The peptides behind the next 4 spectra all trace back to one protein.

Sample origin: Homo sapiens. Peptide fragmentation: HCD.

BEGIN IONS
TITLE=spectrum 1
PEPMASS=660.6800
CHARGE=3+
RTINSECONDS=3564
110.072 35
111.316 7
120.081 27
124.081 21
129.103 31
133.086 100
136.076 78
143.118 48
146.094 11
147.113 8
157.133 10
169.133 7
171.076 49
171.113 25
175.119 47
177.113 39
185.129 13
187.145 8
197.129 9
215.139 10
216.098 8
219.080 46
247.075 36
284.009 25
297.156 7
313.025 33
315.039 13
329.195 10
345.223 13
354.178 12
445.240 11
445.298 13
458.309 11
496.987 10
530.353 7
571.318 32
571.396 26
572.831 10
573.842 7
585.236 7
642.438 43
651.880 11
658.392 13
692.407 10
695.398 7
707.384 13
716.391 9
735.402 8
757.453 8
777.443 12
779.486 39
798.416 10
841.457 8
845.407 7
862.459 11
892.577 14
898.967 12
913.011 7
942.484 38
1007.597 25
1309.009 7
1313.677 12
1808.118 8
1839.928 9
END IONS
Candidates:
- AVNTYEGTHDIHALILGR (99%)
Peak labels: 110.072 = immonium H | 136.076 = immonium Y | 143.118 = a2 | 171.113 = b2 | 175.119 = y1 | 345.223 = y3 | 458.309 = y4 | 571.396 = y5 | 572.831 = y10²⁺ | 642.438 = y6 | 651.880 = y12²⁺ | 707.384 = y13-H2O²⁺ | 716.391 = y13²⁺ | 779.486 = y7 | 892.577 = y8 | 1007.597 = y9

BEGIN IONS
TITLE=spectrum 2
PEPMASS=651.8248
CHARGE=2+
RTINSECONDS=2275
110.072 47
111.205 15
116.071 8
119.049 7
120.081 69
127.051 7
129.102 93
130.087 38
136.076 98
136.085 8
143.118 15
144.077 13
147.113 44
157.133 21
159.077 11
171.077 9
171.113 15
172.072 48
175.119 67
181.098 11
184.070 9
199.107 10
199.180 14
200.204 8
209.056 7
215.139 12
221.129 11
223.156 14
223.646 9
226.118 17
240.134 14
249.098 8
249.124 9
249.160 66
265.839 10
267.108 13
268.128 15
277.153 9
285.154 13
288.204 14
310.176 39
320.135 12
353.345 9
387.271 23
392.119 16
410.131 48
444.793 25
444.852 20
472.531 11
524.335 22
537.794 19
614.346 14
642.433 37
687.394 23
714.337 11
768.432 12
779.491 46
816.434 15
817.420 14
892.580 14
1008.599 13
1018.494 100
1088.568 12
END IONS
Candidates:
- NGISDEYHVIR (99%)
Peak labels: 110.072 = immonium H | 136.076 = immonium Y | 144.077 = a2 | 172.072 = b2 | 175.119 = y1 | 268.128 = b3-NH3 | 285.154 = b3 | 288.204 = y2 | 387.271 = y3 | 524.335 = y4 | 687.394 = y5 | 816.434 = y6 | 1018.494 = y8

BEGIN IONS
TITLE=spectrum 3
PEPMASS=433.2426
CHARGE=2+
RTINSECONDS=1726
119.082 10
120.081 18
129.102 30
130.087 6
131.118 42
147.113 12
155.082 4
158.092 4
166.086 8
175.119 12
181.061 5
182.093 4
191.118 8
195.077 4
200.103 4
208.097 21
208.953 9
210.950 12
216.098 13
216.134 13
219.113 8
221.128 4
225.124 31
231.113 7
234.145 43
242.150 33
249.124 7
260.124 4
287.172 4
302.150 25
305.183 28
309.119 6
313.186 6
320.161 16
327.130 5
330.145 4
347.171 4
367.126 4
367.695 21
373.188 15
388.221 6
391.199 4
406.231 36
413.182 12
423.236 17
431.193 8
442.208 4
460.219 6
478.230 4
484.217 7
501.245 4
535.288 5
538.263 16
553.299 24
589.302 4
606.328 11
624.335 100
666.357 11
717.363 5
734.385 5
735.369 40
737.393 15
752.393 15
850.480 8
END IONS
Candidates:
- IQAFTASK (99%)
Peak labels: 120.081 = immonium F | 129.102 = y1-H2O | 130.087 = y1-NH3 | 147.113 = y1 | 191.118 = internal AF-CO | 200.103 = internal QA | 216.134 = y2-H2O | 219.113 = internal AF | 221.128 = internal FT-CO | 225.124 = b2-NH3 | 231.113 = internal FT-H2O | 234.145 = y2 | 242.150 = b2 | 249.124 = internal FT | 260.124 = internal TAS | 287.172 = y3-H2O | 302.150 = internal AFT-H2O | 305.183 = y3 | 313.186 = b3 | 320.161 = internal AFT | 347.171 = internal QAF | 367.695 = y7-H2O²⁺ | 388.221 = y4-H2O | 391.199 = internal AFTA | 406.231 = y4 | 535.288 = y5-H2O | 553.299 = y5 | 606.328 = y6-H2O | 624.335 = y6 | 734.385 = y7-H2O | 735.369 = y7-NH3 | 752.393 = y7

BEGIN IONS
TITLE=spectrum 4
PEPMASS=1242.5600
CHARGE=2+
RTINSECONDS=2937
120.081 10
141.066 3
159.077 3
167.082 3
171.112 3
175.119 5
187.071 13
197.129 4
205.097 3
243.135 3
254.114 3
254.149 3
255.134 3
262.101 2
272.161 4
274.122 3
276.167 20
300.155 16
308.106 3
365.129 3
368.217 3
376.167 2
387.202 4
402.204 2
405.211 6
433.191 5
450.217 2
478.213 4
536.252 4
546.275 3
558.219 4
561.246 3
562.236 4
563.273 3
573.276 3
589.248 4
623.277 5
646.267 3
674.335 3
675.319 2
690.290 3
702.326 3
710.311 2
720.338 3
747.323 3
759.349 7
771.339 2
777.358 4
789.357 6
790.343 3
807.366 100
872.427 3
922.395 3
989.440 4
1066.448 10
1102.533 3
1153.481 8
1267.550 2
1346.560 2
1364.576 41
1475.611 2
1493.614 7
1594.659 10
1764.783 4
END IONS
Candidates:
- ELLGC[Carbamidomethyl]FGLTEPNSGSDPSSMETR (99%)
Peak labels: 120.081 = immonium F | 171.112 = internal LG | 175.119 = y1 | 205.097 = internal FG | 243.135 = b2 | 254.149 = internal GLT-H2O | 272.161 = internal GLT | 276.167 = y2 | 308.106 = internal C[Carbamidomethyl]F | 365.129 = internal GC[Carbamidomethyl]F | 387.202 = y3-H2O | 405.211 = y3 | 478.213 = internal LGC[Carbamidomethyl]F | 536.252 = y4 | 558.219 = internal PNSGSD | 573.276 = b5 | 623.277 = y5 | 702.326 = b6-H2O | 710.311 = y6 | 720.338 = b6 | 747.323 = y14²⁺ | 759.349 = b7-H2O | 777.358 = b7 | 789.357 = y7-H2O | 790.343 = y7-NH3 | 807.366 = y7 | 872.427 = b8-H2O | 922.395 = y8 | 1066.448 = y10 | 1102.533 = b10-H2O | 1153.481 = y11 | 1346.560 = y13-H2O | 1364.576 = y13 | 1475.611 = y14-H2O | 1493.614 = y14 | 1594.659 = y15 | 1764.783 = y17

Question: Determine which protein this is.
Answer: Glutaryl-CoA dehydrogenase, mitochondrial (GCDH, Q92947).

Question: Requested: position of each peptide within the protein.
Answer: ELLGCFGLTEPNSGSDPSSMETR (172-194), NGISDEYHVIR (392-402), AVNTYEGTHDIHALILGR (409-426), IQAFTASK (431-438).

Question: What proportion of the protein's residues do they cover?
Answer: Of 438 residues, they cover 60 (14%).